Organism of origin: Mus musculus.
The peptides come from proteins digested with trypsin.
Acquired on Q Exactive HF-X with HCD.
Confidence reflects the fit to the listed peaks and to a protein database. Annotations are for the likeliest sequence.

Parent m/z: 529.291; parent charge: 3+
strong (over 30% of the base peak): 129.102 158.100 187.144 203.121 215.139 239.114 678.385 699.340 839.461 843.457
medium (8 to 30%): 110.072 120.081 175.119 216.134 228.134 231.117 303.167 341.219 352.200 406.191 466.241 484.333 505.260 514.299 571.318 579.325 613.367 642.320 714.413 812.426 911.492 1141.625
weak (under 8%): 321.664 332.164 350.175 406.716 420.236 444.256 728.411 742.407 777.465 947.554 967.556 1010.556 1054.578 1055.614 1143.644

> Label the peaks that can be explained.
175.12 y1, 203.12 a2, 231.12 b2, 303.17 int SSK, 332.16 b3, 420.24 y7^2, 571.32 y10^2, 613.37 y5, 678.39 y12^2, 742.41 y6, 839.46 y7, 967.56 y8, 1054.58 y9, 1141.63 y10

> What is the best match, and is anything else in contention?
* MVTLSSKPEEPLVR	very high, 99%

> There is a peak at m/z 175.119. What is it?
Identity of m/z 175.119: y1 - the last residue (R), charge 1+.